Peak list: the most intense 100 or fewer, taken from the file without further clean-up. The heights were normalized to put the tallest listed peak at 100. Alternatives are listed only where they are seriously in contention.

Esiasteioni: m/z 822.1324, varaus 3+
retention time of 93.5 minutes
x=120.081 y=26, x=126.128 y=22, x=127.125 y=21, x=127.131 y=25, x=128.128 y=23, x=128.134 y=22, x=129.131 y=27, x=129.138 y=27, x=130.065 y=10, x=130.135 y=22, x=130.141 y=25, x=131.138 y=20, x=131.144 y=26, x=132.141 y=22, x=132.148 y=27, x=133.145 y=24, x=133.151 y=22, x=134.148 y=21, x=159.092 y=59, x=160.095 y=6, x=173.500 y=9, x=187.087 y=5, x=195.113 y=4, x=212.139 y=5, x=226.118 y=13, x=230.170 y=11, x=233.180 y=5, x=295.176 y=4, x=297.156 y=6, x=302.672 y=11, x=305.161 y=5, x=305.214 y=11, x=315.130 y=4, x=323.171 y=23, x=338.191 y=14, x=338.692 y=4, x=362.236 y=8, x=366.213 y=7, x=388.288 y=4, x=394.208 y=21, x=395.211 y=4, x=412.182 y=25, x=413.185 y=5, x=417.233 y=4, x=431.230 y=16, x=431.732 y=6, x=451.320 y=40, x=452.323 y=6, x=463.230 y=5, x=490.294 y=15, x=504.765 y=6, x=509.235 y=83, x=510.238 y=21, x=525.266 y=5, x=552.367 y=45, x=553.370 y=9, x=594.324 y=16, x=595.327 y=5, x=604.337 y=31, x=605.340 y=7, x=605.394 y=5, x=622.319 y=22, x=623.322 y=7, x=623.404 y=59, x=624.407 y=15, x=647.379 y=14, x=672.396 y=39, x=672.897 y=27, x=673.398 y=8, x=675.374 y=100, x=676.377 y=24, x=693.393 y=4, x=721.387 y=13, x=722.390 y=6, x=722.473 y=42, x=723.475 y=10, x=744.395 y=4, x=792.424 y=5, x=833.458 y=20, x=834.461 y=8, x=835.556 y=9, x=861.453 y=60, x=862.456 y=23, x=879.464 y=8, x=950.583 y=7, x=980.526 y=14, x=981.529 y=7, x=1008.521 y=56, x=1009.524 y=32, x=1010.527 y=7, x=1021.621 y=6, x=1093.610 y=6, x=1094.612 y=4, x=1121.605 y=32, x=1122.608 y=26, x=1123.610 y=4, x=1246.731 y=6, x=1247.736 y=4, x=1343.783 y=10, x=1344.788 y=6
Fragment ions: 451.320 y_1, 552.367 y_2, 623.404 y_3, 722.473 y_4, 835.556 y_5, 950.583 y_6, 1021.621 y_7, 1246.731 y_9, 1343.783 y_10, 672.396 y_10 2+, 362.236 b_1, 490.294 b_2, 604.337 b_3, 675.374 b_4, 861.453 b_5, 1008.521 b_6, 1121.605 b_7, 605.394 y_3-H2O, 647.379 a_4, 833.458 a_5, 980.526 a_6, 1093.610 a_7, 195.113 int(PP), 226.118 int(PQ), 297.156 int(PQA), 315.130 int(QAD), 323.171 int(PPQ), 394.208 int(PPQA), 412.182 int(PQAD), 509.235 int(PPQAD), 525.266 int(PQADI), 622.319 int(PPQADI), 120.081 immonium F, 159.092 immonium W, 305.214 cleaved tag, 126.128 tag reporter, 127.125 tag reporter, 127.131 tag reporter, 128.128 tag reporter, 128.134 tag reporter, 129.131 tag reporter, 129.138 tag reporter, 130.135 tag reporter, 130.141 tag reporter, 131.138 tag reporter, 131.144 tag reporter, 132.141 tag reporter, 132.148 tag reporter, 133.145 tag reporter, 133.151 tag reporter, 134.148 tag reporter, 160.095 immonium W iso1, 395.211 int(PPQA) iso1, 413.185 int(PQAD) iso1, 452.323 y_1 iso1, 510.238 int(PPQAD) iso1, 553.370 y_2 iso1, 605.340 b_3 iso1, 623.322 int(PPQADI) iso1, 624.407 y_3 iso1, 672.897 y_10 2+ iso1, 673.398 y_10 2+ iso2, 676.377 b_4 iso1, 723.475 y_4 iso1, 834.461 a_5 iso1, 862.456 b_5 iso1, 981.529 a_6 iso1, 1009.524 b_6 iso1, 1010.527 b_6 iso2, 1094.612 a_7 iso1, 1122.608 b_7 iso1, 1123.610 b_7 iso2, 1247.736 y_9 iso1, 1344.788 y_10 iso1
Interpretation: [+304.2071]-GQNAWFLPPQADIVATK[+304.2071] (near certain)
Molecular formula: C102[13C]14H180N24[15N]4O30
Calculated mass: 2463.3771 Da
Error: -0.7 ppm
Intensity explained: 89%
Backbone bonds with an ion: 15 of 16
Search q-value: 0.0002
Source protein: Amino acid transporter heavy chain SLC3A2 (Slc3a2, Q794F9)
Measured neutral mass: 2463.375 Da
Order not shown by the fragments: P9-Q10

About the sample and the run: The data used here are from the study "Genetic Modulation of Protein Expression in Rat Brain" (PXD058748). This one is from Rattus norvegicus. Sample conditions: material: whole brain. Protein cleavage by trypsin. Data were collected with HCD fragmentation on Orbitrap Fusion.